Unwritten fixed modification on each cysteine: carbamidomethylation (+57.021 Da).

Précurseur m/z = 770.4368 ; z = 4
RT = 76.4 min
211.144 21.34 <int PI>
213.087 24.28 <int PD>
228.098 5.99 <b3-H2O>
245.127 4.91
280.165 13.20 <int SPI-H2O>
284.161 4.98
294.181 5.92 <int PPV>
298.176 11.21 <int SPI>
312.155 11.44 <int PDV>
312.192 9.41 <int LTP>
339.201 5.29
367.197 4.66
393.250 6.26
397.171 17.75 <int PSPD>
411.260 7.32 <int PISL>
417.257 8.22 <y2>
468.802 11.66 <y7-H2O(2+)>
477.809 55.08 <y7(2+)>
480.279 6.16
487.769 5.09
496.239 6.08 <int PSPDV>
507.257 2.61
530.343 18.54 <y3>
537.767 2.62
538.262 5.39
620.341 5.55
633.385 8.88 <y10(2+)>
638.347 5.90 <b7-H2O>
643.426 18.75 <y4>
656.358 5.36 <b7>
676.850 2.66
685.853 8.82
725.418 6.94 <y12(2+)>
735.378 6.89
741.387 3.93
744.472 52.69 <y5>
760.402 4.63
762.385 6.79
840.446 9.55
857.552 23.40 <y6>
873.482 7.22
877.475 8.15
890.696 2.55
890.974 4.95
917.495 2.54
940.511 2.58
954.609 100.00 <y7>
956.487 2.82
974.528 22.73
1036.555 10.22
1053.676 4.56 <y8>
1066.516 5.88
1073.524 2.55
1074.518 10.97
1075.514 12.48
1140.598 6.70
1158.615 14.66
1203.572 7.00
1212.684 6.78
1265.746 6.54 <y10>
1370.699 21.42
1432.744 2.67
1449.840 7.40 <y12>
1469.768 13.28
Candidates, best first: {"ASSPISLPPVTHLDLTPSPDVPLTILK(+114.04)R": "probable, 90%"}
Theoretical neutral mass: 3077.7125 Da
Mass error: +1.8 ppm
Explained intensity: 64%
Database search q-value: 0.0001
Source protein: Legumain (Lgmn, O89017)
Species: Mus musculus
Order not fixed by the main ion series: A1-L7, P8-T16, P17-S18, P19-D20, K27-R28

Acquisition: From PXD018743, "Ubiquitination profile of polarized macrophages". Taxonomy: Mus musculus. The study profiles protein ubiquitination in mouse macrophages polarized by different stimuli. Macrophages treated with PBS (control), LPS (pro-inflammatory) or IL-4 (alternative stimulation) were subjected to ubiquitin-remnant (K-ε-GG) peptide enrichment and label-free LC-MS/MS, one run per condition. Conditions of this sample: material: macrophages; treatment: lipopolysaccharide; extract: K-ε-GG ubiquitin remnant peptide enrichment. The protein sample was treated with trypsin for digestion. Precursors were fragmented using HCD; instrument: Q Exactive.